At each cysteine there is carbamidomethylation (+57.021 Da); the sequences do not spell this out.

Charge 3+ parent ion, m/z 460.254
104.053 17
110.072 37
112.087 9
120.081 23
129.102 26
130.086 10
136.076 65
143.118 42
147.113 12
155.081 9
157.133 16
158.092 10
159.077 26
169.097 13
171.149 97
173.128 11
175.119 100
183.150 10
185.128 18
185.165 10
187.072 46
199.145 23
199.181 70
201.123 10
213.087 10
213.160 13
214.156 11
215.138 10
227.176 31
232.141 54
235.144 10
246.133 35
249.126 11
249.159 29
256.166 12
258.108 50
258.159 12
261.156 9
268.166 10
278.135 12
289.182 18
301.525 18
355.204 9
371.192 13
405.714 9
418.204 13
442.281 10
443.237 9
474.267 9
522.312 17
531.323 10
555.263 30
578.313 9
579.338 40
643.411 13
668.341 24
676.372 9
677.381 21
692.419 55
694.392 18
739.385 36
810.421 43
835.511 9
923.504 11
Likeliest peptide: VVDAALAALHADGR
Conf.: confident
Lower-ranked matches: none in contention
Bond coverage: 9 of 13
Precursor neutral mass: 1377.740 Da
Residues whose order the peaks leave open: D3-A5, A11-D12
Ion assignments: imm H 110.072; imm R-NH3 112.087; y1-NH3 158.092; a2 171.149; y1 175.119; b2 199.145; y2 232.141; int. AAL 256.166; int. DAA 258.108; y5²⁺ 278.135; int. DAAL 371.192; y8²⁺ 405.714; y4 418.204; y5 555.263; y6 668.341; y7 739.385; y8 810.421; y9 923.504

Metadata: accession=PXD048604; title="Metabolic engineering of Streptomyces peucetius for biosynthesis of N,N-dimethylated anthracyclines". Organism(s): Streptomyces peucetius subsp. caesius. The digestion used trypsin. Precursors were fragmented using HCD; instrument: Q Exactive HF.